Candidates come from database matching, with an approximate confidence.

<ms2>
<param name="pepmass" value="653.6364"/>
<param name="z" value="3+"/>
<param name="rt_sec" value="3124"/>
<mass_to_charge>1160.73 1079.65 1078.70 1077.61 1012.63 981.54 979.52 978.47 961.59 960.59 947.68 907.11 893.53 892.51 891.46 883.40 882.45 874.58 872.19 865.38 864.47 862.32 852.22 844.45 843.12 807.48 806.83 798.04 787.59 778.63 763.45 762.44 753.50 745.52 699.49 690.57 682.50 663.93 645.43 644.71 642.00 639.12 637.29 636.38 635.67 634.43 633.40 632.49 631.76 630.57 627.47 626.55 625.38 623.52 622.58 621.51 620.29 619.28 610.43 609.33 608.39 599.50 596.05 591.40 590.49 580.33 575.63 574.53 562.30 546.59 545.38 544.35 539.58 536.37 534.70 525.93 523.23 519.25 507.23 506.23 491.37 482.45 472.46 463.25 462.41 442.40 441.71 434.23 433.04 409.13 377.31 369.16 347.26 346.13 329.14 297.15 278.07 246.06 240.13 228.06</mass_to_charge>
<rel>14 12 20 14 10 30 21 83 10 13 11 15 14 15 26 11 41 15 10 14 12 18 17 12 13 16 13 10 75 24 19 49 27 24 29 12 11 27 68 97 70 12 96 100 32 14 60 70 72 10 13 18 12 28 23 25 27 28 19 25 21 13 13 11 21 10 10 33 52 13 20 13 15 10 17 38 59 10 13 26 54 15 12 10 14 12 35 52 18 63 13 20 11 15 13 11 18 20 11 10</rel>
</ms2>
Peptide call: (cam)-QAEPAAQEVSEEAQSEAK
How sure: leaning
Alternative assignments: QAE(cam)PAAQEVSEEAQSEAK [doubtful]
Localization is not certain.
Neutral mass: 1957.887 Da
Peak labels under the best match: 240.13 = b2-NH3, 347.26 = y3, 369.16 = b3-NH3, 434.23 = y4, 491.37 = b9(2+), 525.93 = b10-H2O(2+), 539.58 = y10(2+), 544.35 = y5-H2O, 562.30 = y5, 599.50 = b11(2+), 625.38 = b6, 633.40 = y6, 634.43 = y6 13C, 663.93 = b12(2+), 699.49 = b13(2+), 762.44 = y7, 787.59 = y15(2+), 852.22 = y16(2+), 864.47 = b8-H2O, 865.38 = b8-NH3, 882.45 = b8, 883.40 = b8 13C, 891.46 = y8, 892.51 = y8 13C, 907.11 = b17(2+), 978.47 = y9, 979.52 = y9 13C, 981.54 = b9, 1077.61 = y10

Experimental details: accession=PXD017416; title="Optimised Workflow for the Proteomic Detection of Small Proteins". Source organism: Bacillus subtilis subsp. subtilis str. 168. Experimental condition: strain: 168 trp+; material: cells; extract: Lys-C digest; method: LTQ Orbitrap Elite, CID. For these spectra the fragmentation method was CID. MS2 resolution: low (0.5 m/z tolerance).